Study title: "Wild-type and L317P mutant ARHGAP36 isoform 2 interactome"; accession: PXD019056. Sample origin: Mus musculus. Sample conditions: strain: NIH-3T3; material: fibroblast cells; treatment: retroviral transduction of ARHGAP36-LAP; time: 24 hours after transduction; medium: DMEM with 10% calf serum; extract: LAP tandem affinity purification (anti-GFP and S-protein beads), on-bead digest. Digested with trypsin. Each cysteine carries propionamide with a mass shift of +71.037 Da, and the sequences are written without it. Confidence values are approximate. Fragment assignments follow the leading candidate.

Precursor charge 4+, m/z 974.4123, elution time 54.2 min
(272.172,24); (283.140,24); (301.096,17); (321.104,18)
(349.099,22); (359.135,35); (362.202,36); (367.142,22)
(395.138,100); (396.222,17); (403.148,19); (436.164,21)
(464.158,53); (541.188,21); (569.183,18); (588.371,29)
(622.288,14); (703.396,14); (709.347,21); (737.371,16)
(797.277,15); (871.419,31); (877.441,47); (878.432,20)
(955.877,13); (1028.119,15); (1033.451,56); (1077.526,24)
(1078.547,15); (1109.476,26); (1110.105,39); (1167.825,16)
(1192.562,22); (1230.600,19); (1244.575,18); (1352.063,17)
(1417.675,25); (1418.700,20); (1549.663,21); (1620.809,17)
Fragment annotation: 362.202: y3 +QSK | 588.371: y5 +LI | 703.396: y6 +D | 877.441: y7 +C | 1417.675: y12 | 709.347: y12++ | 1352.063: y21++ | 1549.663: y25++ | 1033.451: y25+++ | 1109.476: y27+++ +PM | 395.138: b3 +YGC | 569.183: b4 +C | 797.277: b6 +PM | 367.142: a3 | 541.188: a4 | 283.140: int(PNA) | 321.104: int(CC-CO) | 349.099: int(CC) | 396.222: int(PNAI) | 403.148: int(CPM)
Interpretation: YGCCPMPNAICCSDHLHCCPQDTVCDLIQSK, 0.90
Monoisotopic mass: 3893.6254 Da
Intensity explained: 56%
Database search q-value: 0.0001
Observed mass: 3893.620 Da